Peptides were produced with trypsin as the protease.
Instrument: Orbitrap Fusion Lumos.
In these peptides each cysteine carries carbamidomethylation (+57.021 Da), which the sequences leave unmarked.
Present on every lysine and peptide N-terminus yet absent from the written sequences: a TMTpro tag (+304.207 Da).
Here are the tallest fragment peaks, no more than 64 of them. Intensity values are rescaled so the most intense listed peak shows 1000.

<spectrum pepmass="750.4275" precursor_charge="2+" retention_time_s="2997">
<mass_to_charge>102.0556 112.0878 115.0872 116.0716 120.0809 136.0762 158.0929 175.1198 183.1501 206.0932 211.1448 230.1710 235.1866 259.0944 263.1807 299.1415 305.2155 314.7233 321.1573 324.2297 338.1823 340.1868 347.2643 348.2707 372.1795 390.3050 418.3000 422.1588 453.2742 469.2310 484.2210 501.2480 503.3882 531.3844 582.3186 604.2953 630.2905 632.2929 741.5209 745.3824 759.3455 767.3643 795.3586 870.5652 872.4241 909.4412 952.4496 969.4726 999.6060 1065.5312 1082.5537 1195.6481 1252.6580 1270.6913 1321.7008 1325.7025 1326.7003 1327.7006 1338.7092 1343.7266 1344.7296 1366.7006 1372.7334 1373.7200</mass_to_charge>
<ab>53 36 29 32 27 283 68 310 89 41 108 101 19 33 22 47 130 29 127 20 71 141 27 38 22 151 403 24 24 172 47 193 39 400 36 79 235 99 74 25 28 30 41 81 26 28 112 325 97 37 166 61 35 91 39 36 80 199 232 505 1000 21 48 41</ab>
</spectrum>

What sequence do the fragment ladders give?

The neutral mass is 1498.840 Da for the 2+ precursor at m/z 750.4275.

y ladder, starting at 19.018 for water plus a proton, read from the C-terminus:
y1 175.1198: +156.1020 = R
y2 338.1823: +163.0625 = Y
y3 501.2480: +163.0657 = Y
y4 630.2905: +129.0425 = E
y6 872.4241: +242.1336 = possibly E + L/I (order not shown)
y7 969.4726: +97.0485 = P
y8 1082.5537: +113.0811 = L/I
What is left from the last y ion to MH+: 417.29 = L/I with the terminal +304.21

We read the b series from the N-terminus, starting from a proton (1.007):
b1 418.3000: +417.2927 = L/I with the terminal +304.21
b2 531.3844: +113.0844 = L/I
b4 741.5209: +210.1365 = possibly L/I + P (order not shown)
b5 870.5652: +129.0443 = E
b6 999.6060: +129.0408 = E
Gap between the last b ion and the whole peptide (MH+, less water): 482.23 = a gap, not read here

b 741.5209 plus y 872.4241 differs from the neutral mass plus two protons by 113.09 = L/I

The peptide assignment is LLPLEEYYR, for which the calculated mass is 1498.836 Da. The steps do not tell L from I, so the letters chosen there are not shown by the ladders.

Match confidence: 99%
Annotated peaks:
175.12  y1
338.18  y2
501.25  y3
630.29  y4
872.42  y6
969.47  y7
1082.55  y8
418.30  b1
531.38  b2
741.52  b4
870.57  b5
999.61  b6
158.09  y1-NH3
321.16  y2-NH3
484.22  y3-NH3
952.45  y7-NH3
1065.53  y8-NH3
390.31  a1
503.39  a2
183.15  internal LP-CO
211.14  internal LP
259.09  internal EE
324.23  internal LPL
340.19  internal PLE
372.18  internal LEE
422.16  internal EEY
453.27  internal LPLE
469.23  internal PLEE
632.29  internal PLEEY
795.36  internal PLEEYY
102.06  imm E
112.09  imm R-NH3
136.08  imm Y
305.22  cleaved tag